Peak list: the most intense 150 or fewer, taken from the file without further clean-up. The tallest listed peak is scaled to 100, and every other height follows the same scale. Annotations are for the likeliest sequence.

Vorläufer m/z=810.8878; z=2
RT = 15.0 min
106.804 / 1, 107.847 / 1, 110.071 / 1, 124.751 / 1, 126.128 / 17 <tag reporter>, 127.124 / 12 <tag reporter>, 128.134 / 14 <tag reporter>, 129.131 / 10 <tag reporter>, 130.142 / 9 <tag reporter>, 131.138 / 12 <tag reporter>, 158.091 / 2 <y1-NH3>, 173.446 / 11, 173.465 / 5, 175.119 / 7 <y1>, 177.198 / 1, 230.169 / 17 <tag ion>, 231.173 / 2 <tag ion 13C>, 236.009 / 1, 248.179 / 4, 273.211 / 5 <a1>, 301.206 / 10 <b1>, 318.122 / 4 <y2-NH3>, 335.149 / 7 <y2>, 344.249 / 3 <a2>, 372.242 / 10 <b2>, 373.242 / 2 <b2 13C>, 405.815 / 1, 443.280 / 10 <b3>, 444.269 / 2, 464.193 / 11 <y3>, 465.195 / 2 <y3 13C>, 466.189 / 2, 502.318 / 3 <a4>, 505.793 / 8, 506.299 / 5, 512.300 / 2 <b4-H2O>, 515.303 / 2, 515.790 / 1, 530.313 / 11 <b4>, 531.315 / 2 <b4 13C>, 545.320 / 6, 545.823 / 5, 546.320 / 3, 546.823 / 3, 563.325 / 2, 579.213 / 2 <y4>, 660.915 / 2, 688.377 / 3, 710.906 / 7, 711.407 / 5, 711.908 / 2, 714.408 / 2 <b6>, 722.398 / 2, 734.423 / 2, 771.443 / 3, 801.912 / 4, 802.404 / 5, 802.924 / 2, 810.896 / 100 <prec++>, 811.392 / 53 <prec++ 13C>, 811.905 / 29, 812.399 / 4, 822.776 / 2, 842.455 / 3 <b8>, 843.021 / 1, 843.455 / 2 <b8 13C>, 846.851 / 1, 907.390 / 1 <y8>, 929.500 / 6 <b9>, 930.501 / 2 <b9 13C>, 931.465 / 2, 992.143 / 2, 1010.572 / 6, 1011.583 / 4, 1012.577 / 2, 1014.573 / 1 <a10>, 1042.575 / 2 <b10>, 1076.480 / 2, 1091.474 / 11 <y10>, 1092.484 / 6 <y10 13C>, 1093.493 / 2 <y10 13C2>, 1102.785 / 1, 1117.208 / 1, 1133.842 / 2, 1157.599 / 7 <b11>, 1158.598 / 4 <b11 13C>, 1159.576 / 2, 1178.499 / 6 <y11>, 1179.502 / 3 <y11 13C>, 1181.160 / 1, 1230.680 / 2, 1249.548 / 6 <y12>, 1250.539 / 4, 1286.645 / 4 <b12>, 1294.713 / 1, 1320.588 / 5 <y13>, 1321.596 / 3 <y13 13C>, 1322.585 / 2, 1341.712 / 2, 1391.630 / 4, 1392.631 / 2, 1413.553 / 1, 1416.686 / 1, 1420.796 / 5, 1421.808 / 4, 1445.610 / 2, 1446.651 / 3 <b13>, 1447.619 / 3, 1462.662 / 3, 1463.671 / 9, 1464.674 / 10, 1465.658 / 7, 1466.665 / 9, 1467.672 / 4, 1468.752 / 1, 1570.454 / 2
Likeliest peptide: (tmt)-AAASPSGASLDEC(cam)R
Match confidence: 90%
PTMs: a TMT 6/10/11-plex tag on the N-terminus and carbamidomethylation on C13; Theoretical neutral mass: 1619.7776 Da; Share of listed intensity explained: 63%; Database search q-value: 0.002; Residues the ladder does not order: P5-S6, G7-A8

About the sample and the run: The sample analysed here came from Arabidopsis thaliana. Experimental condition: material: seedling. Digested with trypsin. Spectra were recorded on Q Exactive using HCD fragmentation.